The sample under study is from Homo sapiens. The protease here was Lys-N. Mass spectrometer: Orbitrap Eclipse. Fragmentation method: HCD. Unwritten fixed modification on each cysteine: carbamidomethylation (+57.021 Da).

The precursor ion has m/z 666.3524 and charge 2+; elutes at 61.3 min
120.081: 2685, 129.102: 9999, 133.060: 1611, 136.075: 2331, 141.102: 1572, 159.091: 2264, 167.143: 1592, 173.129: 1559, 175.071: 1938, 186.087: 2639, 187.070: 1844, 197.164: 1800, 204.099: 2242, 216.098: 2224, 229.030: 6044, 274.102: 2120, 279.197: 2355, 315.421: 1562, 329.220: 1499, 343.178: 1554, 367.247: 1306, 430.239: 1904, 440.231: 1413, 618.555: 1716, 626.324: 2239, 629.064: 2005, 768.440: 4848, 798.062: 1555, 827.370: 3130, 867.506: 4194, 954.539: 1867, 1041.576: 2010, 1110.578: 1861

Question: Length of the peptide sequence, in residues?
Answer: Its length is 13 residues.

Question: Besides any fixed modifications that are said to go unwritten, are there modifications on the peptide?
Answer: No, there is none to report.

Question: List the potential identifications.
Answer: KLSPVGWVSSSQG - 99%

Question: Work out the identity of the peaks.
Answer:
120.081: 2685 ?, 129.102: 9999 ?, 133.060: 1611 ?, 136.075: 2331 ?, 141.102: 1572 ?, 159.091: 2264 imm. W, 167.143: 1592 ?, 173.129: 1559 ?, 175.071: 1938 ?, 186.087: 2639 y2-H2O, 187.070: 1844 y2-NH3, 197.164: 1800 ?, 204.099: 2242 y2, 216.098: 2224 ?, 229.030: 6044 ?, 274.102: 2120 y3-NH3, 279.197: 2355 ?, 315.421: 1562 ?, 329.220: 1499 b3, 343.178: 1554 int. VGW, 367.247: 1306 ?, 430.239: 1904 ?, 440.231: 1413 int. PVGW, 618.555: 1716 ?, 626.324: 2239 ?, 629.064: 2005 ?, 768.440: 4848 b7, 798.062: 1555 ?, 827.370: 3130 ?, 867.506: 4194 b8, 954.539: 1867 b9, 1041.576: 2010 b10, 1110.578: 1861 b11-H2O

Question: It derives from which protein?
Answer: Cdc42 effector protein 1 (CDC42EP1, Q00587), residues 17 to 29.

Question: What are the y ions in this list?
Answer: y2.

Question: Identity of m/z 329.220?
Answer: The m/z 329.220 peak is b3, meaning the first 3 residues (KLS), charge 1+.